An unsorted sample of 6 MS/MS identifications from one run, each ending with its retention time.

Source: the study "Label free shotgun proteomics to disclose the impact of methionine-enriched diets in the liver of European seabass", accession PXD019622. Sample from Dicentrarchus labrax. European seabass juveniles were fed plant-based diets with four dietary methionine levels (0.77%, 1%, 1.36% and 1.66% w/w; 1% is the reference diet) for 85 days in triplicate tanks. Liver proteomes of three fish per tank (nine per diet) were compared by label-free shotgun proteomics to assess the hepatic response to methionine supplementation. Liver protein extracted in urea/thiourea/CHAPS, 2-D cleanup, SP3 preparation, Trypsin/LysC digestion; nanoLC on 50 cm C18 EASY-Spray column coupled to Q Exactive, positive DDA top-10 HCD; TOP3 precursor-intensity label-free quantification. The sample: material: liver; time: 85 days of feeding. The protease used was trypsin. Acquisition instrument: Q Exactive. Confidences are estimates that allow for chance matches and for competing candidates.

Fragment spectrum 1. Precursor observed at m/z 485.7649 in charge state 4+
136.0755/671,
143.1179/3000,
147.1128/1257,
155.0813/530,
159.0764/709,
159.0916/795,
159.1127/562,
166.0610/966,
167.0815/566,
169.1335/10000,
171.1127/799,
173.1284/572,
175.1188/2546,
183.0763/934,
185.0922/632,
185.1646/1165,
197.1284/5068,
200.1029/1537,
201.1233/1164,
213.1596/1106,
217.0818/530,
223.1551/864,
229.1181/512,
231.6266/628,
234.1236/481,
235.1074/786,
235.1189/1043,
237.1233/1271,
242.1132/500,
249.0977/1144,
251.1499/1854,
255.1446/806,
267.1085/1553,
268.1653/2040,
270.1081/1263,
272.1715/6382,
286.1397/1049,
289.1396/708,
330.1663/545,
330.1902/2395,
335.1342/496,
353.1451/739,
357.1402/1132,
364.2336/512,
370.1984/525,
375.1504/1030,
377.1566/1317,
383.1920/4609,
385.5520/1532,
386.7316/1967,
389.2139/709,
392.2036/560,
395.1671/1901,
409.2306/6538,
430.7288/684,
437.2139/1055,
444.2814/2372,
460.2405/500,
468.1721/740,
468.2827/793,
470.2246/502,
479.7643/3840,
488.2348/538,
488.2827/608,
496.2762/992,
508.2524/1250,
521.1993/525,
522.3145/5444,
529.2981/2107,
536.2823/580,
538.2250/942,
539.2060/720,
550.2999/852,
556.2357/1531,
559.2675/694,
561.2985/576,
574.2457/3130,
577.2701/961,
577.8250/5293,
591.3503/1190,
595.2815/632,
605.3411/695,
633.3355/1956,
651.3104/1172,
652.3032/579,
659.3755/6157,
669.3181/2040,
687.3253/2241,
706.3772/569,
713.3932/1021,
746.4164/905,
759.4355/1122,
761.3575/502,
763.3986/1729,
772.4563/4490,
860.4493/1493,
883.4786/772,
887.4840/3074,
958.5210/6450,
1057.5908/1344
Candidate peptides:
1. AQGTTDIVPVADIHIHPR, probability 0.99
Annotation:
143.1179 → int. VA-CO
159.0764 → int. GT
169.1335 → int. VP-CO
171.1127 → int. VA
175.1188 → y1+
183.0763 → b2-NH3+
185.1646 → int. IV-CO
197.1284 → int. VP
200.1029 → b2+
201.1233 → int. DI-CO
213.1596 → int. IV
217.0818 → int. TD
223.1551 → int. IH-CO
229.1181 → int. DI
235.1189 → int. HP
251.1499 → int. IH
255.1446 → y2-NH3+
268.1653 → int. PVA
272.1715 → y2+
286.1397 → int. VAD
330.1663 → int. TDI
330.1902 → y5++
364.2336 → int. IHI
375.1504 → int. GTTD
383.1920 → int. PVAD
385.5520 → y10+++
386.7316 → y6++
392.2036 → y3-NH3+
409.2306 → y3+
437.2139 → int. ADIH
479.7643 → y8++
496.2762 → int. PVADI
522.3145 → y4+
529.2981 → y9++
556.2357 → b6-H2O+
574.2457 → b6+
577.8250 → y10++
633.3355 → int. PVADIH
659.3755 → y5+
669.3181 → b7-H2O+
687.3253 → b7+
772.4563 → y6+
887.4840 → y7+
958.5210 → y8+
1057.5908 → y9+
Eluted at 63.4 min

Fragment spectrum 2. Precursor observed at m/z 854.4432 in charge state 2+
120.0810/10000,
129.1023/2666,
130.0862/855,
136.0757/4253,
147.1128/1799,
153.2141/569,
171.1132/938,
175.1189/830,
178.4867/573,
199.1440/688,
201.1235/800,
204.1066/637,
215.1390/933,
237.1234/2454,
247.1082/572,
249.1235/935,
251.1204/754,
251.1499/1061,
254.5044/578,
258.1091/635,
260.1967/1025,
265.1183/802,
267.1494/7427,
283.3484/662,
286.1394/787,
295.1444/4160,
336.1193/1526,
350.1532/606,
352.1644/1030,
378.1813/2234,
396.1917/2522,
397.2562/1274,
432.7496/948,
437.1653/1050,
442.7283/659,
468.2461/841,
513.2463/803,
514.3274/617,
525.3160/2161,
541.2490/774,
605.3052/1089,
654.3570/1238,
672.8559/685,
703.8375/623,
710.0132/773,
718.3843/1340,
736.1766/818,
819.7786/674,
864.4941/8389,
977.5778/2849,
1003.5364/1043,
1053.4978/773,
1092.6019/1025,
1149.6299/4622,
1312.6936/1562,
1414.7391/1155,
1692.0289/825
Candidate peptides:
1. FFTYGDLPLEQHLK, probability 0.99
Annotation:
120.0810 → F immonium
129.1023 → y1-H2O+
130.0862 → y1-NH3+
136.0757 → Y immonium
147.1128 → y1+
237.1234 → int. TY-CO
247.1082 → int. TY-H2O
249.1235 → int. FT
251.1499 → int. HL
258.1091 → int. EQ
260.1967 → y2+
265.1183 → int. TY
267.1494 → a2+
286.1394 → int. GDL
295.1444 → b2+
336.1193 → int. YGD
378.1813 → b3-H2O+
396.1917 → b3+
397.2562 → y3+
432.7496 → y7++
437.1653 → int. TYGD
468.2461 → int. PLEQ
525.3160 → y4+
541.2490 → b4-H2O+
605.3052 → int. PLEQH
654.3570 → y5+
718.3843 → int. PLEQHL
864.4941 → y7+
977.5778 → y8+
1092.6019 → y9+
1149.6299 → y10+
1312.6936 → y11+
Eluted at 101.4 min

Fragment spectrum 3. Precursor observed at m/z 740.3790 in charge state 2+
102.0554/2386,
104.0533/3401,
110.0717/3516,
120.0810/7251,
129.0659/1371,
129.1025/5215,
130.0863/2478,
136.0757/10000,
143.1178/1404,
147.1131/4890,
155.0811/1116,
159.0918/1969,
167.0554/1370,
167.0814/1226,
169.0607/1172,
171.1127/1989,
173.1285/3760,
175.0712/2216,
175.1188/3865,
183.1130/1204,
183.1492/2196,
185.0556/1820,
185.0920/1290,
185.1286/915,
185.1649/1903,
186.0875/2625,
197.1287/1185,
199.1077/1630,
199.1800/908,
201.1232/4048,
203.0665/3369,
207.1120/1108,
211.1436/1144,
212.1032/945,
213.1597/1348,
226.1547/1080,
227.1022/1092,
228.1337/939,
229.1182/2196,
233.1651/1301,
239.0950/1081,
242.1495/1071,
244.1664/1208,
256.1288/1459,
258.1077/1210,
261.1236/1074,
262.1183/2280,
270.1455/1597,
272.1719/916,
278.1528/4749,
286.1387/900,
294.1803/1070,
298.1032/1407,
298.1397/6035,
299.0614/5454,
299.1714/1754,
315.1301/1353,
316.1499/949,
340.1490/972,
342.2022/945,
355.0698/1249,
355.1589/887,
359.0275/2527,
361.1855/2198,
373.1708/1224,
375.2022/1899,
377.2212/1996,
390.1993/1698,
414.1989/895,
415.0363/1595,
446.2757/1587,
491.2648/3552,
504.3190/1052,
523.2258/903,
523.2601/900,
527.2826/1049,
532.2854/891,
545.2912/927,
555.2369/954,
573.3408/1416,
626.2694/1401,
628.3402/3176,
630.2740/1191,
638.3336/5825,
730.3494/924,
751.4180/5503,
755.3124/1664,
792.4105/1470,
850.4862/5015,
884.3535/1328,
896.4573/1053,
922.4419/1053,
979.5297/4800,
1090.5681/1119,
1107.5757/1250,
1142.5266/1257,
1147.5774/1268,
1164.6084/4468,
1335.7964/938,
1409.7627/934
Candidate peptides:
1. DSLGQEVLFNVMK, probability 0.99
Annotation:
102.0554 → E immonium
104.0533 → M immonium
120.0810 → F immonium
129.1025 → y1-H2O+
130.0863 → y1-NH3+
147.1131 → y1+
175.0712 → a2+
185.0556 → b2-H2O+
203.0665 → b2+
261.1236 → y2-NH3+
278.1528 → y2+
298.1397 → b3-H2O+
299.1714 → int. LGQ
315.1301 → int. GQE
316.1499 → b3+
342.2022 → int. EVL
355.1589 → b4-H2O+
361.1855 → int. FNV
373.1708 → b4+
375.2022 → int. LFN
377.2212 → y3+
414.1989 → int. GQEV
491.2648 → y4+
545.2912 → y9-H2O++
630.2740 → b6+
638.3336 → y5+
751.4180 → y6+
850.4862 → y7+
979.5297 → y8+
1090.5681 → y9-NH3+
1147.5774 → y10-NH3+
1164.6084 → y10+
Eluted at 135.5 min

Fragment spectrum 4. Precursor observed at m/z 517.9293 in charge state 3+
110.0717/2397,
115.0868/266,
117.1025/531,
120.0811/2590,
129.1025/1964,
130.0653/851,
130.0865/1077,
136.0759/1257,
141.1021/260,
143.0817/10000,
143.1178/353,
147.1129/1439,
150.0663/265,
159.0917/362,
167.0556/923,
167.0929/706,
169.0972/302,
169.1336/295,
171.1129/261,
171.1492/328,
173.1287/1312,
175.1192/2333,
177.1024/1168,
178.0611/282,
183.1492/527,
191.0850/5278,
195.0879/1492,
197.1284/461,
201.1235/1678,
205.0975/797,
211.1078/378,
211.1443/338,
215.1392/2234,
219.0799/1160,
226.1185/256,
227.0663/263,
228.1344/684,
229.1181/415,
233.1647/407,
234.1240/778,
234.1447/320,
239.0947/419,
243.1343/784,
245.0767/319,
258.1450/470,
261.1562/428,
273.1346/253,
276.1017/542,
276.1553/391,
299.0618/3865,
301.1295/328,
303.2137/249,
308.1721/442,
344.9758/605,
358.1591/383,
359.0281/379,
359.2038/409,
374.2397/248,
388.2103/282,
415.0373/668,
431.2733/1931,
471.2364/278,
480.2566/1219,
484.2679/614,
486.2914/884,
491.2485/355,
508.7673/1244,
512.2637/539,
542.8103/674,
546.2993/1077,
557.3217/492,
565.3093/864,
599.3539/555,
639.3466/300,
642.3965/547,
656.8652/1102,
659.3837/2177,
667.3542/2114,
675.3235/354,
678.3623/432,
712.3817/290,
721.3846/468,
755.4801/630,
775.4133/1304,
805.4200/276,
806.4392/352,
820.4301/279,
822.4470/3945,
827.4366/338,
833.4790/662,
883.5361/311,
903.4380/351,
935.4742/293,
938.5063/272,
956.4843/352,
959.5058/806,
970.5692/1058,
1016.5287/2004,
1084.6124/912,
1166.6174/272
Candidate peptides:
1. SMGFIGHYLDQKR, probability 0.99
Annotation:
110.0717 → H immonium
120.0811 → F immonium
136.0759 → Y immonium
175.1192 → y1+
191.0850 → a2+
219.0799 → b2+
276.1017 → b3+
303.2137 → y2+
308.1721 → int. IGH
431.2733 → y3+
471.2364 → int. IGHY
480.2566 → y7++
508.7673 → y8++
546.2993 → y4+
565.3093 → y9++
659.3837 → y5+
667.3542 → y11++
805.4200 → y6-NH3+
822.4470 → y6+
959.5058 → y7+
1016.5287 → y8+
Eluted at 61.9 min

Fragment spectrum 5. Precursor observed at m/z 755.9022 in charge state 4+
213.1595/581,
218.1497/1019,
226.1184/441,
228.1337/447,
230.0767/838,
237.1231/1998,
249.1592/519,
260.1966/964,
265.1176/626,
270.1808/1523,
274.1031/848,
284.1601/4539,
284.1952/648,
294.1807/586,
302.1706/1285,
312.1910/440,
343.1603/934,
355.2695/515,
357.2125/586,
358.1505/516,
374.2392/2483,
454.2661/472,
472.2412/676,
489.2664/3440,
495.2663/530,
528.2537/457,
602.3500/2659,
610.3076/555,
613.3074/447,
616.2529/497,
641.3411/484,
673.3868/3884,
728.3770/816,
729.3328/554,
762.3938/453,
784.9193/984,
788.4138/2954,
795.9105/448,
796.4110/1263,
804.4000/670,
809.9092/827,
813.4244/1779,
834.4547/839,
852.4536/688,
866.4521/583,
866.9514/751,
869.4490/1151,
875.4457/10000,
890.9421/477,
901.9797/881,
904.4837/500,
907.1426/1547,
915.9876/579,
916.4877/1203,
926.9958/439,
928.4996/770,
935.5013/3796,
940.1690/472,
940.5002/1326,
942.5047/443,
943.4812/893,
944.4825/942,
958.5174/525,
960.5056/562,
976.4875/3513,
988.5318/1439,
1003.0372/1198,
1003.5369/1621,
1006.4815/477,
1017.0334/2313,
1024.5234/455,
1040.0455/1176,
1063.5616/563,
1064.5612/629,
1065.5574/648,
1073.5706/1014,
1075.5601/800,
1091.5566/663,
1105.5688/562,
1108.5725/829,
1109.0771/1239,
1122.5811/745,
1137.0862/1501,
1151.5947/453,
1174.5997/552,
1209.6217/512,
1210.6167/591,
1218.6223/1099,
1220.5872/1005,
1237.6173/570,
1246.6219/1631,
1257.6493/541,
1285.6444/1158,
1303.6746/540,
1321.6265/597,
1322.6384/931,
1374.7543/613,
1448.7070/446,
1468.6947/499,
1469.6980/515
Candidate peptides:
1. TTVLGLYGHYIRPQVGNYLSDAIDNIK, probability 0.99
Annotation:
213.1595 → int. VL
226.1184 → int. PQ
228.1337 → int. QV
230.0767 → int. DN
260.1966 → y2+
270.1808 → int. VLG
274.1031 → int. SDA
284.1601 → b3-H2O+
284.1952 → int. LGL
302.1706 → b3+
343.1603 → int. IDN
357.2125 → y3-NH3+
358.1505 → int. YGH
374.2392 → y3+
454.2661 → b5-H2O+
472.2412 → y4-NH3+
489.2664 → y4+
602.3500 → y5+
673.3868 → y6+
788.4138 → y7+
869.4490 → y23+++
875.4457 → y8+
901.9797 → y16++
907.1426 → y24+++
926.9958 → b17-NH3++
935.5013 → b17++
940.1690 → y25+++
940.5002 → y25+++ iso1
942.5047 → b9+
958.5174 → y17++
988.5318 → y9+
1017.0334 → b18++
1040.0455 → y18++
1064.5612 → b19-H2O++
1073.5706 → b19++
1105.5688 → b10+
1108.5725 → y19++
1109.0771 → y19++ iso1
1137.0862 → y20++
1151.5947 → y10+
1174.5997 → b21++
1209.6217 → y21-H2O++
1218.6223 → y21++
1257.6493 → b23-H2O++
1303.6746 → y23++
1374.7543 → b12+
Eluted at 133.7 min

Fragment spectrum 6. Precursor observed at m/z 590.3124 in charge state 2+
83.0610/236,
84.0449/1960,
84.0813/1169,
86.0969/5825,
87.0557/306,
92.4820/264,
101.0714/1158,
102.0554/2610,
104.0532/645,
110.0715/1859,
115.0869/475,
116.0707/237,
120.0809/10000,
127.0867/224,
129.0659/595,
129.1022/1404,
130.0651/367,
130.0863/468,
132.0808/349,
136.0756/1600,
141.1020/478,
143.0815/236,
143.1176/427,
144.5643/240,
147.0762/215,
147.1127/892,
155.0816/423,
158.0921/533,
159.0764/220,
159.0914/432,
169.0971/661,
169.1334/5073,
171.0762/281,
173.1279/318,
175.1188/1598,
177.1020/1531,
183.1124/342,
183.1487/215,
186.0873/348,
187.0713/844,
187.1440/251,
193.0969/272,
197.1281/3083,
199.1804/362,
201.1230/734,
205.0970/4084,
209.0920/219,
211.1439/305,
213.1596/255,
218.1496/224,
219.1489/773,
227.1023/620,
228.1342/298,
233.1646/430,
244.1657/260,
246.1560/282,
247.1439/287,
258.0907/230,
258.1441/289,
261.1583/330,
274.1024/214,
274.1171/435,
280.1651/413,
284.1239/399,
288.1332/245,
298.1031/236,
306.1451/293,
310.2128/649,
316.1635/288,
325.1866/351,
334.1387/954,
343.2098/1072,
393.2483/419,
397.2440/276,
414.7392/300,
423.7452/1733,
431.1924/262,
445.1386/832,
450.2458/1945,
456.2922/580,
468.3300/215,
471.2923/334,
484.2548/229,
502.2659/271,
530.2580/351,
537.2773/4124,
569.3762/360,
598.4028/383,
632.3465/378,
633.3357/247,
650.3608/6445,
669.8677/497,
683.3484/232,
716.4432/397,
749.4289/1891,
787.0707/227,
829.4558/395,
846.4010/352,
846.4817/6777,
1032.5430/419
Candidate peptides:
1. FGEPVLSGFAR, probability 0.99
Annotation:
84.0449 → E-H2O immonium
86.0969 → L/I immonium
102.0554 → E immonium
120.0809 → F immonium
158.0921 → y1-NH3+
159.0764 → int. GE-CO
169.1334 → int. PV-CO
173.1279 → int. LS-CO
175.1188 → y1+
177.1020 → a2+
183.1124 → int. LS-H2O
187.0713 → int. GE
197.1281 → int. PV
201.1230 → int. LS
205.0970 → b2+
209.0920 → int. EP-H2O
213.1596 → int. VL
227.1023 → int. EP
246.1560 → y2+
258.1441 → int. LSG
284.1239 → int. GEP
306.1451 → a3+
310.2128 → int. PVL
334.1387 → b3+
397.2440 → int. PVLS
414.7392 → y8-H2O++
423.7452 → y8++
431.1924 → b4+
450.2458 → y4+
502.2659 → a5+
530.2580 → b5+
537.2773 → y5+
632.3465 → y6-H2O+
633.3357 → y6-NH3+
650.3608 → y6+
749.4289 → y7+
829.4558 → y8-NH3+
846.4817 → y8+
1032.5430 → y10+
Eluted at 91.9 min